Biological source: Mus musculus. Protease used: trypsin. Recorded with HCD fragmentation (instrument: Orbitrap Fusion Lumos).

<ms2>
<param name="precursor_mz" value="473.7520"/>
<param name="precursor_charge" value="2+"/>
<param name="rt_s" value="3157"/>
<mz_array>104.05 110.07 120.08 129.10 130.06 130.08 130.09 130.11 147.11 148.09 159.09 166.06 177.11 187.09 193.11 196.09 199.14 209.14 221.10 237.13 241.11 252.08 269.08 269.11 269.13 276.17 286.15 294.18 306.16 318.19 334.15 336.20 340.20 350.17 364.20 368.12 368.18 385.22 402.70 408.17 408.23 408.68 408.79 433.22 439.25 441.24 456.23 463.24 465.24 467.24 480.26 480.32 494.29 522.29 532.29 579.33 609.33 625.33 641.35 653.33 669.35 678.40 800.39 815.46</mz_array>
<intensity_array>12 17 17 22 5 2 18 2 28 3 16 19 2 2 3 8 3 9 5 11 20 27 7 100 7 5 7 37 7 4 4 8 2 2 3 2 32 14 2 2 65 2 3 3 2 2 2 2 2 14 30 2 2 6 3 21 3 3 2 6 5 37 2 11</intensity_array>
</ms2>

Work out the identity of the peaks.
[(104.05, "M immonium"), (110.07, "H immonium"), (120.08, "F immonium"), (129.10, "y1-H2O+"), (130.09, "y1-NH3+"), (147.11, "y1+"), (159.09, "W immonium"), (199.14, "int. VV"), (209.14, "int. HV-CO"), (237.13, "int. HV"), (241.11, "a2+"), (269.11, "b2+"), (276.17, "y2-H2O+"), (286.15, "int. VW"), (294.18, "y2+"), (306.16, "int. WF-CO"), (334.15, "int. WF"), (336.20, "int. HVV"), (350.17, "b3-H2O+"), (368.18, "b3+"), (385.22, "int. VVW"), (408.23, "y6++"), (433.22, "int. VWF"), (439.25, "a4+"), (463.24, "y3-NH3+"), (465.24, "prec-NH3++"), (467.24, "b4+"), (480.26, "y3+"), (522.29, "int. HVVW"), (532.29, "int. VVWF"), (579.33, "y4+"), (625.33, "a5+"), (653.33, "b5+"), (678.40, "y5+"), (800.39, "b6+"), (815.46, "y6+")]

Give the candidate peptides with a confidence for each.
  MHVVWFK (very strong)